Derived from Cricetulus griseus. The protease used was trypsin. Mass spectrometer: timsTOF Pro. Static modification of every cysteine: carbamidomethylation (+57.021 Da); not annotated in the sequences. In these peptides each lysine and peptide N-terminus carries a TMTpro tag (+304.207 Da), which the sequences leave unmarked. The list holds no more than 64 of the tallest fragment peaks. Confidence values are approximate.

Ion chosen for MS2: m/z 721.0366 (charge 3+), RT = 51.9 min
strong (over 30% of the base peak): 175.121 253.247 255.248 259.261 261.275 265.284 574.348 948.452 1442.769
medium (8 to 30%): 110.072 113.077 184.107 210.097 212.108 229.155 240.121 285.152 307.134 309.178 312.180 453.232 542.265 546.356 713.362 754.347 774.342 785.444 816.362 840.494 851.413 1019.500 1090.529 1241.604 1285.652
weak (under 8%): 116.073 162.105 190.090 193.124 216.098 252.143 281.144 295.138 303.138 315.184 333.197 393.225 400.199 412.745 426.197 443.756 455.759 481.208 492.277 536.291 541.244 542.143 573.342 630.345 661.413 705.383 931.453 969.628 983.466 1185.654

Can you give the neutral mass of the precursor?
Subtract 1.00728 from the m/z and multiply the result by 3: 2160.088 Da.

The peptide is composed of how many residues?
The peptide is 18 residues long.

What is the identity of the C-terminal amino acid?
R, that is, arginine.

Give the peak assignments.
175.121,y1+ +R
312.180,y2+ +H
542.265,y4+ +TE
754.347,y6+ +PD
851.413,y7+ +P
426.197,y7++
948.452,y8+ +P
1019.500,y9+ +A
1090.529,y10+ +A
574.348,b3+ +TPA
785.444,b5+ +PN
212.108,y3-H2O++
546.356,a3+
110.072,imm. H

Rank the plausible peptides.
TPAPNTNAAAPPPDTEHR (secure)

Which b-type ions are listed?
b3 and b5.

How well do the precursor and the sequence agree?
That is an error of -0.2 ppm, since the calculated m/z is 721.0368.

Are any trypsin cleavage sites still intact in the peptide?
No missed cleavages.